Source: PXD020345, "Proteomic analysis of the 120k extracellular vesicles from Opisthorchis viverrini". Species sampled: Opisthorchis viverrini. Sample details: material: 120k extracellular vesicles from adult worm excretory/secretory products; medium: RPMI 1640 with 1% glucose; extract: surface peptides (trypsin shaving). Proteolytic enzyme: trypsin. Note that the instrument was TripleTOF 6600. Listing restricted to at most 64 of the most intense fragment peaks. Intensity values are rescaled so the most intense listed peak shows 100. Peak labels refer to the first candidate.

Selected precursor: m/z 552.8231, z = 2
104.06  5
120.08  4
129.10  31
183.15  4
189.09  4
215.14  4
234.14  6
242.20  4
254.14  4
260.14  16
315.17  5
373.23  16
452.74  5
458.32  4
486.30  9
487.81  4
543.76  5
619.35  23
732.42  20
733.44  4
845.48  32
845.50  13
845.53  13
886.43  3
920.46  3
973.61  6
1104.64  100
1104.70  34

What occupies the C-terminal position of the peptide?
Lysine, written K.

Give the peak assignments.
y(2) +SK (234.14) | y(6) (619.35) | y(7) +L (732.42) | y(8) +L (845.50) | y(9) +K (973.61) | b(2) +MK (260.14) | b(3) +L (373.23) | b(4) +L (486.30) | a(4) (458.32) | prec (1104.64) | internal LSN (315.17)

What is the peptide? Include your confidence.
MKLLSNLASK (0.99)

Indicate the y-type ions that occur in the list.
y2, y6, y7, y8 and y9.

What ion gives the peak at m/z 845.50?
Ion y(8) is the peak at m/z 845.50: the last 8 residues (LLSNLASK), charge 1+.